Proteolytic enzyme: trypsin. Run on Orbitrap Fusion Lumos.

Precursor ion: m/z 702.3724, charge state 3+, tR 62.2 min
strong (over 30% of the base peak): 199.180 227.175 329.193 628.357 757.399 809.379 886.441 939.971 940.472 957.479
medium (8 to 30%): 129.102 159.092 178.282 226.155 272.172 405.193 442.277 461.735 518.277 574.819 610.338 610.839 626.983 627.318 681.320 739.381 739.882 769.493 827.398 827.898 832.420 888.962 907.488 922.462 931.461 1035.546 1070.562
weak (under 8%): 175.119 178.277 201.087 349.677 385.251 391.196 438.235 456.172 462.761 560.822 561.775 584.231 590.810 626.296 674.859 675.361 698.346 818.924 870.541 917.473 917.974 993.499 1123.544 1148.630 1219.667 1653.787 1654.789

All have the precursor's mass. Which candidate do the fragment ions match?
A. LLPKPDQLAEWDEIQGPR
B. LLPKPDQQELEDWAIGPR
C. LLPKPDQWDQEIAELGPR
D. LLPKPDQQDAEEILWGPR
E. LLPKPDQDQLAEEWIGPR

LLPKPDQDQLAEEWIGPR, candidate E.

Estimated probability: 0.99
Peak annotations: 940.47: y16++ iso1; 957.48: y8; 199.18: a2; 329.19: y3; 939.97: y16++; 886.44: y7; 227.18: b2; 628.36: y5; 757.40: y6; 627.32: y16+++ iso1; 226.16: int. PK; 1035.55: b9; 1070.56: y9; 442.28: y4; 626.98: y16+++; 574.82: b10++; 827.90: y14++ iso1; 518.28: b9++; 272.17: y2; 827.40: y14++; 888.96: b15++; 681.32: int. PKPDQD; 739.88: b13++ iso1; 832.42: b14++; 739.38: b13++; 159.09: imm. W; 931.46: y16-NH3++; 610.34: b11++; 907.49: b8; 456.17: int. PDQD; 675.36: b12++ iso1; 1654.79: y14 iso1; 917.97: b16++ iso1; 674.86: b12++; 201.09: int. AE; 1148.63: b10; 590.81: y10-H2O++; 584.23: int. PDQDQ; 175.12: y1; 438.24: int. PKPD; 917.47: b16++; 1653.79: y14; 1219.67: b11